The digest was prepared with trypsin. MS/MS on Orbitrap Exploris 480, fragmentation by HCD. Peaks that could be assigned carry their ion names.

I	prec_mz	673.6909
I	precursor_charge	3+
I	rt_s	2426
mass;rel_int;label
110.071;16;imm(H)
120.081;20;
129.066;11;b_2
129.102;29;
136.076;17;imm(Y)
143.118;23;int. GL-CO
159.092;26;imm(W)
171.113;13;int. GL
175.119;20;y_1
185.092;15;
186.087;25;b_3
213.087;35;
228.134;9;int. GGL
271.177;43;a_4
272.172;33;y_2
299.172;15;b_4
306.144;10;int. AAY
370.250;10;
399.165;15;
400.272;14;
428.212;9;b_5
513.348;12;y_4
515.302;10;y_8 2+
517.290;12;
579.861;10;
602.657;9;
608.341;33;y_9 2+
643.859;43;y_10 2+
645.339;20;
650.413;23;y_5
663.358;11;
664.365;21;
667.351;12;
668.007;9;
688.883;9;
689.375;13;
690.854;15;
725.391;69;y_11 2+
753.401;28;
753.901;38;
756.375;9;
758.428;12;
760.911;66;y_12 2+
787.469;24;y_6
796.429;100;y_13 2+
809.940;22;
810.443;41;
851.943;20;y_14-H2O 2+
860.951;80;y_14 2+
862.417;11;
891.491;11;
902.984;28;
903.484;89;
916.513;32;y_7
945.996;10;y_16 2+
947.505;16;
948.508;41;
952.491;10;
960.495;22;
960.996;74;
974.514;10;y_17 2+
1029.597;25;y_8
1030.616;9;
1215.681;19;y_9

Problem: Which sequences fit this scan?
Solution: AGGLEAAYAWIEHHLKPR, 0.99

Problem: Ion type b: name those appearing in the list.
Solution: b2, b3, b4 and b5.

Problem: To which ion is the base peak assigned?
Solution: The annotation at m/z 796.429 is y_13 2+, which stands for the last 13 residues (AAYAWIEHHLKPR), charge 2+.

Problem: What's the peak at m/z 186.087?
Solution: You are looking at b_3 at m/z 186.087, which corresponds to the first 3 residues (AGG), charge 1+.